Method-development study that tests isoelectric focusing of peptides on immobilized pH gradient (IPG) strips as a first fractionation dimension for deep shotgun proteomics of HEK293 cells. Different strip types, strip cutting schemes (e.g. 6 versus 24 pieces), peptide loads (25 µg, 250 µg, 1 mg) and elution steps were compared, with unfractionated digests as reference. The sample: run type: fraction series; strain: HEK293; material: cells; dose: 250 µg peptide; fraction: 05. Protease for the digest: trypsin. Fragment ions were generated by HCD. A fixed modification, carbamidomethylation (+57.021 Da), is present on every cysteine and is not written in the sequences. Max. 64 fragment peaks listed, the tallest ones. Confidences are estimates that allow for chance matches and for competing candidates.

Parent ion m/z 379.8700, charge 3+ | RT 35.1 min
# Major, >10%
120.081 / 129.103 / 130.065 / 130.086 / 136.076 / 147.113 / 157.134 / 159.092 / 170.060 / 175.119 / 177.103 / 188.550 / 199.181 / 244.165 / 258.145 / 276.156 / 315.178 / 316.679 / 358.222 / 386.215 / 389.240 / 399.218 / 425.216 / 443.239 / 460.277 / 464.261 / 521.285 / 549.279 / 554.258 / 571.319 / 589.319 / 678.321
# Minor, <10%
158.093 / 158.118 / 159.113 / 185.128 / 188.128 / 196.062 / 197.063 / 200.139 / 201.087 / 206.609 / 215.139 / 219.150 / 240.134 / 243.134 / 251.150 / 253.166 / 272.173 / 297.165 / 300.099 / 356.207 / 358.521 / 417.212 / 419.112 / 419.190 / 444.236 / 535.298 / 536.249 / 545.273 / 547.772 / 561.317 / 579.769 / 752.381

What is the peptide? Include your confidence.
RASAYEALEK
ID confidence: probable, 90%

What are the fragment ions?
[(147.113, "y1"), (276.156, "y2"), (389.240, "y3"), (460.277, "y4"), (589.319, "y5"), (752.381, "y6"), (315.178, "b3"), (158.093, "b3++"), (386.215, "b4"), (549.279, "b5"), (678.321, "b6"), (129.103, "y1-H2O"), (130.086, "y1-NH3"), (258.145, "y2-H2O"), (297.165, "b3-H2O"), (358.222, "a4"), (521.285, "a5"), (136.076, "imm(Y)")]